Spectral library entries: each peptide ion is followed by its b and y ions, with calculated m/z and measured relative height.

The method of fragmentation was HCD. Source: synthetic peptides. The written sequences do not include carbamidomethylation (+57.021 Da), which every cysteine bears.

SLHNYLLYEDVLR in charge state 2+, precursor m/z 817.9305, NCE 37
175.119; 631 = y1
201.123; 52 = b2
288.203; 102 = y2
338.182; 767 = b3
387.271; 785 = y3
452.225; 372 = b4
502.298; 271 = y4
615.289; 154 = b5
631.341; 192 = y5
717.872; 52 = y11²⁺
728.373; 65 = b6
794.404; 575 = y6
841.457; 26 = b7
907.488; 759 = y7
1020.572; 733 = y8
1183.636; 770 = y9
1297.679; 1000 = y10
1434.738; 79 = y11

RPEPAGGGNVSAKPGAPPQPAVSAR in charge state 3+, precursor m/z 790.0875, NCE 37
175.119; 72 = y1
254.161; 96 = b2
333.188; 51 = y3
383.204; 151 = b3
418.704; 58 = b9²⁺
461.759; 420 = y9²⁺
551.294; 56 = b5
600.346; 264 = y6
665.337; 43 = b7
722.358; 106 = b8
825.458; 218 = y8
836.401; 271 = b9
922.510; 543 = y9
935.469; 84 = b10
1022.501; 120 = b11
1050.569; 127 = y11
1093.538; 254 = b12
1147.622; 1000 = y12
1221.633; 125 = b13
1275.717; 45 = y13

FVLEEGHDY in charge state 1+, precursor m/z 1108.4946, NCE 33
247.144; 451 = b2
297.108; 50 = y2
360.228; 194 = b3
434.167; 1000 = y3
489.271; 119 = b4
491.188; 761 = y4
618.313; 42 = b5
620.231; 510 = y5
675.335; 49 = b6
749.274; 310 = y6
812.394; 388 = b7
862.358; 415 = y7
927.421; 621 = b8
961.426; 57 = y8

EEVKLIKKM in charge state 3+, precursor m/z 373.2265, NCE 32
150.058; 439 = y1
259.092; 66 = b2
260.170; 47 = y4²⁺
278.153; 1000 = y2
316.712; 91 = y5²⁺
380.759; 326 = y6²⁺
406.248; 819 = y3
430.294; 89 = y7²⁺
484.811; 256 = b8²⁺
519.332; 280 = y4
632.416; 341 = y5
760.511; 84 = y6

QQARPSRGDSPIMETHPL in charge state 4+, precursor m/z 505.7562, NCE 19
132.102; 6 = y1
229.155; 129 = y2
298.656; 21 = y5²⁺
332.837; 20 = b9³⁺
361.848; 29 = b10³⁺
364.176; 292 = y6²⁺
366.214; 28 = y3
394.199; 305 = b11³⁺
431.893; 285 = b12³⁺
467.261; 165 = y4
469.244; 12 = y8²⁺
475.574; 54 = b13³⁺
480.570; 20 = y13³⁺
498.752; 18 = b9²⁺
512.921; 24 = y14³⁺
518.588; 42 = b14³⁺
542.268; 606 = b10²⁺
588.633; 74 = y16³⁺
590.794; 45 = b11²⁺
596.304; 495 = y5
597.957; 70 = b16³⁺
631.320; 32 = y17³⁺
647.337; 1000 = b12²⁺
676.835; 13 = y12²⁺
712.857; 96 = b13²⁺
727.344; 981 = y6
768.877; 19 = y14²⁺
777.378; 15 = b14²⁺
827.902; 18 = b15²⁺

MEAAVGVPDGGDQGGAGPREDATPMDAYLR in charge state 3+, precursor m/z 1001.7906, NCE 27
175.119; 10 = y1
261.090; 52 = b2
332.127; 91 = b3
403.165; 86 = b4
502.233; 57 = b5
522.303; 64 = y4
559.254; 127 = b6
658.323; 129 = b7
796.380; 8 = y14²⁺
888.920; 14 = y17²⁺
952.950; 189 = y18²⁺
1010.463; 12 = y19²⁺
1037.508; 25 = y9
1038.974; 10 = y20²⁺
1067.484; 188 = y21²⁺
1124.998; 30 = y22²⁺
1152.535; 9 = y10
1173.524; 1000 = y23²⁺
1223.059; 26 = y24²⁺
1251.569; 278 = y25²⁺
1301.104; 53 = y26²⁺
1372.141; 9 = y28²⁺

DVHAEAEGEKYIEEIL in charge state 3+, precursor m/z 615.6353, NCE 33
132.102; 1000 = y1
215.103; 30 = b2
245.186; 247 = y2
352.162; 386 = b3
374.229; 7 = y3
423.199; 210 = b4
503.271; 11 = y4
533.744; 43 = b10²⁺
552.241; 217 = b5
616.355; 233 = y5
623.278; 179 = b6
671.817; 125 = b12²⁺
736.339; 116 = b13²⁺
752.321; 195 = b7
800.860; 139 = b14²⁺
809.342; 63 = b8
938.385; 242 = b9
1066.480; 53 = b10
1229.543; 16 = b11